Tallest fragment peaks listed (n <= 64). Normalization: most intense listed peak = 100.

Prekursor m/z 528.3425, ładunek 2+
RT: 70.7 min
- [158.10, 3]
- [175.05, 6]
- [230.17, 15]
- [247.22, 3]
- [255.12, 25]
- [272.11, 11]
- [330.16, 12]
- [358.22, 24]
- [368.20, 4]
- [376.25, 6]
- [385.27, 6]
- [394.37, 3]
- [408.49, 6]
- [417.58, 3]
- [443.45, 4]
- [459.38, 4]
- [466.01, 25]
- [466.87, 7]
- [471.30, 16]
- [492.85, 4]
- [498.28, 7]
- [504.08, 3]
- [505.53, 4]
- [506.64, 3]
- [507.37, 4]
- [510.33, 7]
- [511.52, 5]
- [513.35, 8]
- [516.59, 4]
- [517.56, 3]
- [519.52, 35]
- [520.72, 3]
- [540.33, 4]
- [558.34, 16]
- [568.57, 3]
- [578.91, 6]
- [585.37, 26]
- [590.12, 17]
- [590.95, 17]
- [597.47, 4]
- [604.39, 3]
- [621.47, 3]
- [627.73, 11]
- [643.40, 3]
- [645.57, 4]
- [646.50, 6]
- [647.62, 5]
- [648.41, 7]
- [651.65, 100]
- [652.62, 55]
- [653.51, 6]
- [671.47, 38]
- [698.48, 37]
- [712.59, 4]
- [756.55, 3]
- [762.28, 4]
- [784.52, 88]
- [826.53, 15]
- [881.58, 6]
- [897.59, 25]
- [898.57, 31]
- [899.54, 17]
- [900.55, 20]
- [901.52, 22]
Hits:
  (tmt)-QLSLLPR, probability 0.55
  (tmt)-QLSILPR, probability 0.40
Fragment assignments (first sequence): 175.05 is y1 +R, 272.11 is y2 +P, 385.27 is y3 +L, 498.28 is y4 +L, 585.37 is y5 +S, 698.48 is y6 +L, 358.22 is b1 +(tmt)-Q, 471.30 is b2 +L, 558.34 is b3 +S, 671.47 is b4 +L, 784.52 is b5 +L, 881.58 is b6 +P, 158.10 is y1-NH3, 255.12 is y2-NH3, 368.20 is y3-NH3, 540.33 is b3-H2O, 330.16 is a1, 643.40 is a4, 756.55 is a5, 519.52 is prec-H2O++

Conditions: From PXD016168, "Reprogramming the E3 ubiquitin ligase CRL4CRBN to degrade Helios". This sample is of Homo sapiens origin. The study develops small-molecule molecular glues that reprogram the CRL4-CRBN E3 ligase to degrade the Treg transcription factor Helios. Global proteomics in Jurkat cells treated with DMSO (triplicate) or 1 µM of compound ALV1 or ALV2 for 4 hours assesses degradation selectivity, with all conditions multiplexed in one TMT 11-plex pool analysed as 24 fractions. Cleaved with trypsin. Instrument used: Orbitrap Fusion Lumos. Fragmentation used: CID. Fragments were measured at unit resolution, so match them within 0.5 m/z.